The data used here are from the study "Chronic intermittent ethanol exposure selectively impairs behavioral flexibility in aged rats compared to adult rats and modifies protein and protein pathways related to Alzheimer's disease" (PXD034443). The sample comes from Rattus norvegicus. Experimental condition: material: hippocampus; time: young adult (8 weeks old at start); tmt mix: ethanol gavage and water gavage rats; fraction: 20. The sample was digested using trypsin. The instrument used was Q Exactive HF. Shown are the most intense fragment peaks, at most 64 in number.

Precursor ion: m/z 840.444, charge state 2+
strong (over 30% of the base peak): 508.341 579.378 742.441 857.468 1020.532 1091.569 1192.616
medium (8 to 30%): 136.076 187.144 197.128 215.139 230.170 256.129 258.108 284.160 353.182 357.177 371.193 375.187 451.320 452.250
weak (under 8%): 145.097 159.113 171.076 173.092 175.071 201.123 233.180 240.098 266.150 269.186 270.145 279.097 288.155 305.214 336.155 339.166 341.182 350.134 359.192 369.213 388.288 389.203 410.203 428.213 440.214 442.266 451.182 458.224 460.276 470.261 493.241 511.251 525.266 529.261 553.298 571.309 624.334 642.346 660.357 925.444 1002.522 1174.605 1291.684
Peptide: LTSSVTAYDYAGK(tmtpro)
Match probability: 99%
Mods: a TMTpro tag on K13 | Molecular formula: C69[13C]7H119N15[15N]2O25 | Explained intensity: 79% | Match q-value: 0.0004 | Measured neutral mass: 1678.873 Da
Fragment assignments: y1 (451.320) | y2 (508.341) | y3 (579.378) | y4 (742.441) | y5 (857.468) | y6 (1020.532) | y7 (1091.569) | y8 (1192.616) | y9 (1291.684) | b2 (215.139) | b4 (389.203) | b7 (660.357) | y6-H2O (1002.522) | y8-H2O (1174.605) | b2-H2O (197.128) | b3-H2O (284.160) | b4-H2O (371.193) | b5-H2O (470.261) | b6-H2O (571.309) | b7-H2O (642.346) | a2 (187.144) | int(TA-CO) (145.097) | int(TA) (173.092) | int(SS) (175.071) | int(VT) (201.123) | int(SVT-H2O) (270.145) | int(YD) (279.097) | int(SVT) (288.155) | int(TAY) (336.155) | int(AYD) (350.134) | int(SVTA) (359.192) | int(TSSV) (375.187) | int(TAYD) (451.182) | imm(Y) (136.076) | tag ion (305.214)